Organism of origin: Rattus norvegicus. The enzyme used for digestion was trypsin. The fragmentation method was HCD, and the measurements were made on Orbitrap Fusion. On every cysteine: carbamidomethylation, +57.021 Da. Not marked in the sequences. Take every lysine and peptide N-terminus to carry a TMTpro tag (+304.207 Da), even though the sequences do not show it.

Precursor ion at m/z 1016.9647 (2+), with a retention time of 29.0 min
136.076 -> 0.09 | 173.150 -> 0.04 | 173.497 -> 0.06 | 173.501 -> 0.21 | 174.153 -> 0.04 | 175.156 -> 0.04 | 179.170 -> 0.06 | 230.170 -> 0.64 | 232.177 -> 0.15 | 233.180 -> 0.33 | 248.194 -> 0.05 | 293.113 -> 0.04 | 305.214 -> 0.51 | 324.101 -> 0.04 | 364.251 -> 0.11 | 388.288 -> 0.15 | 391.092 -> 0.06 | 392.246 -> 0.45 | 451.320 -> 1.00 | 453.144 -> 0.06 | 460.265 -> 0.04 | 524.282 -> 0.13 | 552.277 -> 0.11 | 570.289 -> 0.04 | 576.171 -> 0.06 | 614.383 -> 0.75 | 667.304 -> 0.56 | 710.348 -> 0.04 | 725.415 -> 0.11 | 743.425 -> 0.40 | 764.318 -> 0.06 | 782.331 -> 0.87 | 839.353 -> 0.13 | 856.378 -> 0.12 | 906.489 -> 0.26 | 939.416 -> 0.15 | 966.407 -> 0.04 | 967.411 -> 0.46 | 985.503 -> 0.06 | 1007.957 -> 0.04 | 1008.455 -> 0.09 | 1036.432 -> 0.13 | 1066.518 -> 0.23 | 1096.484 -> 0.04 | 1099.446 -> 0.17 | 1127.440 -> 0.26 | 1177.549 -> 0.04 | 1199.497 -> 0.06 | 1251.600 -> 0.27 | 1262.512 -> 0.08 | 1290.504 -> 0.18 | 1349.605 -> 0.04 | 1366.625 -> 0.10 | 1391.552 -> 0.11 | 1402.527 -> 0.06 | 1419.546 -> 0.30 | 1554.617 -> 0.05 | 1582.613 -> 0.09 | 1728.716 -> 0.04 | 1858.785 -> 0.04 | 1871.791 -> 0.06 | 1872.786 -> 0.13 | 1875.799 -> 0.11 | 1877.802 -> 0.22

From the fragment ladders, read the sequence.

Precursor: m/z 1016.9647; charge: 2+; neutral mass: 2031.915 Da.

y series from the C-terminal end, starting value H2O + H+ (19.018):
y1 451.320: +432.302 = K(+304.21)
y2 614.383: +163.063 = Y
y3 743.425: +129.042 = E
y4 906.489: +163.064 = Y
y5 1066.518: +160.029 = C(+57.02)
y7 1251.600: +185.082 = tentatively A + N, or G + Q, order unknown
y8 1366.625: +115.025 = D
MH+ minus the last y ion: 666.30 = a gap that this step does not resolve

b ladder (N-terminus first), start = proton (1.007):
b1 392.246: +391.239 = S with the terminal +304.21
b2 552.277: +160.031 = C(+57.02)
b3 667.304: +115.027 = D
b4 782.331: +115.027 = D
b5 839.353: +57.022 = G
b6 967.411: +128.058 = Q
b7 1127.440: +160.029 = C(+57.02)
b8 1290.504: +163.064 = Y
b9 1419.546: +129.042 = E
b10 1582.613: +163.067 = Y
From the last b ion up to MH+ less water: 432.30 = K(+304.21)

Result: SCDDGQCYEYK, 2031.916 Da (calculated).

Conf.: firm, 99%
Fragment annotation: imm(Y) at 136.076, int(YE) at 293.113, whole tag at 305.214, int(CY) at 324.101, a1 at 364.251, int(CDD) at 391.092, b1 at 392.246, y1 at 451.320, int(CYE) at 453.144, a2 at 524.282, b2 at 552.277, y2 at 614.383, b3 at 667.304, y3-H2O at 725.415, y3 at 743.425, b4-H2O at 764.318, b4 at 782.331, b5 at 839.353, y4 at 906.489, a6 at 939.416, b6 at 967.411, prec-H2O++ at 1007.957, prec-NH3++ at 1008.455, y5 at 1066.518, a7 at 1099.446, b7 at 1127.440, y6-NH3 at 1177.549, y7 at 1251.600, a8 at 1262.512, b8 at 1290.504, y8-NH3 at 1349.605, y8 at 1366.625, a9 at 1391.552, b9-NH3 at 1402.527, b9 at 1419.546, a10 at 1554.617, b10 at 1582.613